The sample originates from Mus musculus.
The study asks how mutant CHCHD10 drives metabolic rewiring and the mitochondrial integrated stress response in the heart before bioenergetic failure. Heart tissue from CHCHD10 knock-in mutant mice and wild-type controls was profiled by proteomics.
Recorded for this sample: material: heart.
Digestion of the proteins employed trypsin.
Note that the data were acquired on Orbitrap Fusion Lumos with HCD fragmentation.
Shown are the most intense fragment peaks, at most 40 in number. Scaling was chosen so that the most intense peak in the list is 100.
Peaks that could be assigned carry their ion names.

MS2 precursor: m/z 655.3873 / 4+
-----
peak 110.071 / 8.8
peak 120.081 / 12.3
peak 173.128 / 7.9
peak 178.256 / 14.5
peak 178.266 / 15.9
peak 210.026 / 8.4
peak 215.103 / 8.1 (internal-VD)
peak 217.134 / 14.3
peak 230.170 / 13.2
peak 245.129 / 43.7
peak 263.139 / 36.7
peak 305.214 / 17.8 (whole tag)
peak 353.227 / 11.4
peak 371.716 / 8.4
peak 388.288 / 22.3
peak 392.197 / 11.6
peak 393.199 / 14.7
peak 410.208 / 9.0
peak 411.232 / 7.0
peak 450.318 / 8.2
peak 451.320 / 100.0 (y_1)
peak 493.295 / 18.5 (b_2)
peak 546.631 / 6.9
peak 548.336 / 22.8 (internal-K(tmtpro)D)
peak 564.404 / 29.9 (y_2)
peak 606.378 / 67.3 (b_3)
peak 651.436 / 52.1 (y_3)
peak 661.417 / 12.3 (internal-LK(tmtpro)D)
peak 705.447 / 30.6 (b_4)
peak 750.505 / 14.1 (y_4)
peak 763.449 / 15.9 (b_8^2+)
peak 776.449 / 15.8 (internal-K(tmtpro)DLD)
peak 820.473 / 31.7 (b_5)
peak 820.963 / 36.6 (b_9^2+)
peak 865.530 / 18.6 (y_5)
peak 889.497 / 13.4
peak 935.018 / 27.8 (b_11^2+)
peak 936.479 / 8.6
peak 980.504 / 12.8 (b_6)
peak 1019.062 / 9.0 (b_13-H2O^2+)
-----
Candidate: (tmtpro)-STIVDC(cam)LK(tmtpro)DLDVSIK(tmtpro)
Certainty: 99%
Chemical formula: C97[13C]21H203N21[15N]6O35S; Calculated monoisotopic mass: 2617.5182 Da; Error: +0.7 ppm; Explained intensity: 65%; Bonds covered: 12 of 14; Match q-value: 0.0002; Protein's organism: Mus musculus; Measured neutral mass: 2617.520 Da